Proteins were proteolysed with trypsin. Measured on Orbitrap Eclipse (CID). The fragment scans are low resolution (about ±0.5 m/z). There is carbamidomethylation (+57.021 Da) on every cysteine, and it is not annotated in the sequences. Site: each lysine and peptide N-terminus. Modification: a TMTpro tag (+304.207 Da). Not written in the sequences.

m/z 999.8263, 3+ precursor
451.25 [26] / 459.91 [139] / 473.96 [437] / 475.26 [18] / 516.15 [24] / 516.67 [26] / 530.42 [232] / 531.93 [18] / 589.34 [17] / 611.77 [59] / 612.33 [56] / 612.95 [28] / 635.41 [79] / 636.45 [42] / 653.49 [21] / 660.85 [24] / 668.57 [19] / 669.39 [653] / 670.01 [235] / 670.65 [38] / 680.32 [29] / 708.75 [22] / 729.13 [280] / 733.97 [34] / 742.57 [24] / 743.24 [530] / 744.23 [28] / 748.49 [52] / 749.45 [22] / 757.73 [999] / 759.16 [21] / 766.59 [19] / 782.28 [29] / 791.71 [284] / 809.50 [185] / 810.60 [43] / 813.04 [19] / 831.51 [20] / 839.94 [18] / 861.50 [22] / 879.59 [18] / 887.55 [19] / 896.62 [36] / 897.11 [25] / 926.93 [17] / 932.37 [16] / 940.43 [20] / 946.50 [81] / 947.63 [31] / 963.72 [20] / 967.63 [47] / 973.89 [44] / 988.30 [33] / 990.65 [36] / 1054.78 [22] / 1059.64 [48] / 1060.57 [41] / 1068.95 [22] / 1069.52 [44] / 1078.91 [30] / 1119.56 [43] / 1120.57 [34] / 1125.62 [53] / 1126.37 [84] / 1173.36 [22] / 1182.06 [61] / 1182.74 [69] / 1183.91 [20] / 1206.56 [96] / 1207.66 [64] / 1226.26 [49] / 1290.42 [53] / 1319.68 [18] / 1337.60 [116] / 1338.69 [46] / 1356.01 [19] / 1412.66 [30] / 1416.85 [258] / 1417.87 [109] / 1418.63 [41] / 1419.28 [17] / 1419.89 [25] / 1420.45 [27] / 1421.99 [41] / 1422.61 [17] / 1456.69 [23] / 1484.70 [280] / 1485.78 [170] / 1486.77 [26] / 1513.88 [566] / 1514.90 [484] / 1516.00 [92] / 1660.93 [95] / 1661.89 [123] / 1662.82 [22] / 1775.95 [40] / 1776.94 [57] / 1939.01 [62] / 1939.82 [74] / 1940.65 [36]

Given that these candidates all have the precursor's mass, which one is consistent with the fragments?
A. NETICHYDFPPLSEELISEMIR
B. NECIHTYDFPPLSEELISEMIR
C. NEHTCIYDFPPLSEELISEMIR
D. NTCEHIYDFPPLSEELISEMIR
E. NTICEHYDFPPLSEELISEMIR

NTCEHIYDFPPLSEELISEMIR, choice D.

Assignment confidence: very high, 99%
Peak assignments: 473.96 b5++, 530.42 b6++ or y4-H2O, 635.41 y5, 636.45 y5 13C, 669.39 b8++, 680.32 b3, 743.24 b9++, 748.49 y6, 749.45 y6 13C, 757.73 y13++, 791.71 b10++, 809.50 b4, 810.60 b4 13C, 861.50 y7, 896.62 b12++, 946.50 b5, 947.63 b5 13C, 990.65 y8, 1059.64 b6, 1060.57 b6 13C, 1119.56 y9, 1120.57 y9 13C, 1125.62 b16++, 1182.06 b17++, 1206.56 y10, 1207.66 y10 13C, 1337.60 b8, 1338.69 b8 13C, 1416.85 y12, 1417.87 y12 13C, 1484.70 b9, 1485.78 b9 13C, 1513.88 y13, 1514.90 y13 13C, 1660.93 y14, 1661.89 b11-NH3, 1662.82 b11-NH3 13C, 1775.95 y15, 1939.01 y16, 1939.82 y16 13C